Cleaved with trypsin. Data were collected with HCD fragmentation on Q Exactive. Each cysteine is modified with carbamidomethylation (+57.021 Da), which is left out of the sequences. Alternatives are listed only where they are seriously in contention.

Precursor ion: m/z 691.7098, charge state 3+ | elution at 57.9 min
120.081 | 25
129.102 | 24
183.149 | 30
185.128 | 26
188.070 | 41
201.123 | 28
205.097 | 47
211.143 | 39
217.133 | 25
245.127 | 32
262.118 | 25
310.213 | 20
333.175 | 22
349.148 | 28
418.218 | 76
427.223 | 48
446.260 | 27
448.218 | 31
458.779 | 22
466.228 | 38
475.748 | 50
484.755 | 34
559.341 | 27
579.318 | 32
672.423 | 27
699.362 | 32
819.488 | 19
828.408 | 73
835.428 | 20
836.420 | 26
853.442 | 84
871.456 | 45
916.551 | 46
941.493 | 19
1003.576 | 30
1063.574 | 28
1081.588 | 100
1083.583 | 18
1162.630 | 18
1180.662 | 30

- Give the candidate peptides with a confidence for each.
  KPETGSVELESPFILLADK
Confidence: very strong

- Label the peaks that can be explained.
  - 333.175: y3
- 446.260: y4
- 559.341: y5
- 672.423: y6
- 819.488: y7
- 916.551: y8
- 458.779: y8++
- 1003.576: y9
- 699.362: b7
- 828.408: b8
- 941.493: b9
- 129.102: y1-H2O
- 120.081: immonium F

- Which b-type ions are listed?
  b7, b8 and b9.